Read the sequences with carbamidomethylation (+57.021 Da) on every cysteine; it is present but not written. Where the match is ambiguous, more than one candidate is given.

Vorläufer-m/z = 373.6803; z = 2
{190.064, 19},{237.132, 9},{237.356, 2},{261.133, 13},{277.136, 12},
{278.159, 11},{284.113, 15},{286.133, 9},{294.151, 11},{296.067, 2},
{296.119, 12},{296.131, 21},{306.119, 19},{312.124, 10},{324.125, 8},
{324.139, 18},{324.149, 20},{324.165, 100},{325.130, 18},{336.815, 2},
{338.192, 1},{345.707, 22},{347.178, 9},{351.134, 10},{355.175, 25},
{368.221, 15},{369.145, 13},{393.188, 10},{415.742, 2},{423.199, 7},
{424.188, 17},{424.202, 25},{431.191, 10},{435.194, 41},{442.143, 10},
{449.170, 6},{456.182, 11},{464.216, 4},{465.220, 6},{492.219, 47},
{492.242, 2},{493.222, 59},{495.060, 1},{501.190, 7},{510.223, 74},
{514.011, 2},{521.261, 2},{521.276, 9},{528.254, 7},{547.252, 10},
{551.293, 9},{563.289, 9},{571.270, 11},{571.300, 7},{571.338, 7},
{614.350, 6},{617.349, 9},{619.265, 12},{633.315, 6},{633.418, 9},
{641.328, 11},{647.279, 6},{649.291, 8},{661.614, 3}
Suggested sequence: VHGEPAH - 0.90
Chemical formula: C32H47N11O10 | Calculated mass: 745.3507 Da | Error: -6.3 ppm | Matched intensity: 38% | Backbone bonds with an ion: 4 of 6 | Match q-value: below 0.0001 | From protein: SUN domain-containing protein 2 (SUN2, Q9UH99) | Taxon: Homo sapiens | Measured neutral mass: 745.346 Da
Matched peaks: 237.132 is b2; 294.151 is b3; 306.119 is int(HGE-H2O); 324.125 is int(HGE); 324.149 is y6(2+); 324.165 is y3; 423.199 is b4; 435.194 is y4-H2O; 492.219 is y5-H2O; 510.223 is y5; 647.279 is y6

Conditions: In terms of species, the sample is from Homo sapiens. Conditions of this sample: material: esophagogastric junction tissue. Digestion enzyme: trypsin. Measurements were performed with autoflex as the instrument.